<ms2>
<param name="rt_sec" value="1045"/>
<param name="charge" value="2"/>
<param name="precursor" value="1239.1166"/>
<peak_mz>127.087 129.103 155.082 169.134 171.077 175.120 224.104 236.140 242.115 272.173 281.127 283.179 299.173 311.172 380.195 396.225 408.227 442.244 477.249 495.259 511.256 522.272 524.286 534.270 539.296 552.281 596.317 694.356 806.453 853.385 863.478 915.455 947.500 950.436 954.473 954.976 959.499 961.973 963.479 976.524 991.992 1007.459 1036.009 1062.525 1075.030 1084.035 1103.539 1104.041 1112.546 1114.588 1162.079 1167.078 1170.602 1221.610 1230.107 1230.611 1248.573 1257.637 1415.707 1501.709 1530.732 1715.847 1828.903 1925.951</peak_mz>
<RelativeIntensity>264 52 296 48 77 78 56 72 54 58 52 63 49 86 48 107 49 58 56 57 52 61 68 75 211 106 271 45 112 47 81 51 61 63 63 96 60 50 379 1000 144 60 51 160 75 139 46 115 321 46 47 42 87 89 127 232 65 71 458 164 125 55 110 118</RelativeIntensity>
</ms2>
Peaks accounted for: y1 = 175.120 | y2 = 272.173 | y4 = 442.244 | y5 = 539.296 | y6 = 596.317 | y8 = 806.453 | y9 = 863.478 | y10 = 976.524 | y12 = 1170.602 | y13 = 1257.637 | y15 = 1415.707 | y16 = 1530.732 | y18 = 1715.847 | y19 = 1828.903 | y20 = 1925.951 | y20^2 = 963.479 | y21^2 = 991.992 | y23^2 = 1084.035 | y24^2 = 1112.546 | y25^2 = 1162.079 | b2 = 155.082 | b4 = 311.172 | b5 = 408.227 | b6 = 495.259 | b7 = 552.281 | b11 = 947.500 | b12 = 1062.525 | b17 = 1501.709 | b24^2 = 1075.030 | b25^2 = 1103.539 | y5-NH3 = 522.272 | y10-NH3 = 959.499 | y20-H2O^2 = 954.473 | y20-NH3^2 = 954.976 | y24-NH3^2 = 1104.041 | b3-H2O = 236.140 | b6-H2O = 477.249 | b7-H2O = 534.270 | a2 = 127.087 | a4 = 283.179 | a7 = 524.286 | parent-H2O^2 = 1230.107 | parent-NH3^2 = 1230.611 | internal P(ox)G = 171.077 | internal GPS-H2O = 224.104 | internal GPS = 242.115 | internal P(ox)GK = 299.173 | internal PP(ox)GK = 396.225 | internal PP(ox)GKD = 511.256
Peptide matches:
* GPVGPSGPP(ox)GKDGTSGHP(ox)GPIGPP(ox)GPR (confidence 70%)
Observed mass: 2476.219 Da

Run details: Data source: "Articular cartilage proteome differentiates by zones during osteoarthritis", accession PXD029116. Organism(s): Homo sapiens. Sample conditions: material: articular cartilage; extract: superficial zone. Digested with trypsin. Which instrument? Q Exactive.